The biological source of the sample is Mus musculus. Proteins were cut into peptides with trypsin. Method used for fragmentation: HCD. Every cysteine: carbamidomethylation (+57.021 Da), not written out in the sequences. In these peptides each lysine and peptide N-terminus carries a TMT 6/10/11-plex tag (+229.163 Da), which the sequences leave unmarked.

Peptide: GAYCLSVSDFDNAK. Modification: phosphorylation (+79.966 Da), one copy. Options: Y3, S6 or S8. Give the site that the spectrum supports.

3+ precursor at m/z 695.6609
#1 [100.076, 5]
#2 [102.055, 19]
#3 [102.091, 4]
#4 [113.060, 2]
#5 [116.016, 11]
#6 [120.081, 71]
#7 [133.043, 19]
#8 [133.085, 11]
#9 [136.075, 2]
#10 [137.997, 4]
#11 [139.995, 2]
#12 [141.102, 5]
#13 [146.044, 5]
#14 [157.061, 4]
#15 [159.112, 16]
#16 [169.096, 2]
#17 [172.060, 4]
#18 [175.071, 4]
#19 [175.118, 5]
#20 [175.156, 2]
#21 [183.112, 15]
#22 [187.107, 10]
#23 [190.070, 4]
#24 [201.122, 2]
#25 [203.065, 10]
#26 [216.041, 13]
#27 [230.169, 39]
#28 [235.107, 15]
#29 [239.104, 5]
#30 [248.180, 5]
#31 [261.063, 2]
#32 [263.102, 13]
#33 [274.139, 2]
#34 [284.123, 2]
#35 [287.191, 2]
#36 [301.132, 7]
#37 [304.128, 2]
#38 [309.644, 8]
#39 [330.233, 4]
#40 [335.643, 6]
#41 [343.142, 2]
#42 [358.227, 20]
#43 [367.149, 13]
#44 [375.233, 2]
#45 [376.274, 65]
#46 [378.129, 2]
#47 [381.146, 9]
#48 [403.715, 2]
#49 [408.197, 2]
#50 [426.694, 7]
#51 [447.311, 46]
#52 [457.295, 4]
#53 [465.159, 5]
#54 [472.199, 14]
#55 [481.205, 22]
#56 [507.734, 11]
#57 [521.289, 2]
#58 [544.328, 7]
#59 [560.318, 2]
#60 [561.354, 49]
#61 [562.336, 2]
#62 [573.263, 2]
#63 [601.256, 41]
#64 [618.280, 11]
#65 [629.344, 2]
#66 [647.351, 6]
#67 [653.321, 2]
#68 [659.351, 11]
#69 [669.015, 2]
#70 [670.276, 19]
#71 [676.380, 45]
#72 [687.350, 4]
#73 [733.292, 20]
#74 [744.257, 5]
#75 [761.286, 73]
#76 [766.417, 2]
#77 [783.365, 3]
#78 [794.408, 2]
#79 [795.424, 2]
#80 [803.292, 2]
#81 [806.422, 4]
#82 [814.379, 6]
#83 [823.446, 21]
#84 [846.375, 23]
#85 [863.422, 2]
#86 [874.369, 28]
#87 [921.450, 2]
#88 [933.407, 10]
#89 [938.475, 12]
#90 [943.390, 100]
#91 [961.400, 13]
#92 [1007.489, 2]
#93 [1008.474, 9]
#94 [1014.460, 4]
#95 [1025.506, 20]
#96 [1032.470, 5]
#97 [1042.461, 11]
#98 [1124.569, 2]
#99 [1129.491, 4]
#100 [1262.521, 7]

The modification must be on Y3, not on S6, to fit b3 at 601.256, b4 at 761.286 and b5 at 874.369. The site that agrees with b3 at 601.256, b4 at 761.286 and b5 at 874.369 is Y3 and not S8. The answer is Y3, corresponding to GAY(+79.97)CLSVSDFDNAK.

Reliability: confident
Fragment ions:
120.08,imm. F
133.04,imm. C(cam)
136.08,imm. Y
159.11,internal SV-28
169.10,internal SV-18
175.07,internal SD-28
183.11,internal LS-18
187.11,internal SV
201.12,internal LS
203.07,internal SD
216.04,imm. Y(ph)
230.17,tag ion
235.11,internal DF-28
263.10,internal DF
274.14,internal SVS
287.19,b1
330.23,a2
358.23,b2
376.27,y1
378.13,internal DFD
403.72,y5-17^2
447.31,y2
465.16,internal SDFD
544.33,y3-17
561.35,y3
573.26,a3
601.26,b3
659.35,y4-17
676.38,y4
733.29,a4
761.29,b4
806.42,y5-17
823.45,y5
846.38,a5
874.37,b5
921.45,y6-17
933.41,a6
938.48,y6
943.39,b6-18
961.40,b6
1007.49,y7-18
1008.47,y7-17
1025.51,y7
1042.46,b7-18
1124.57,y8
1129.49,b8-18
1262.52,b9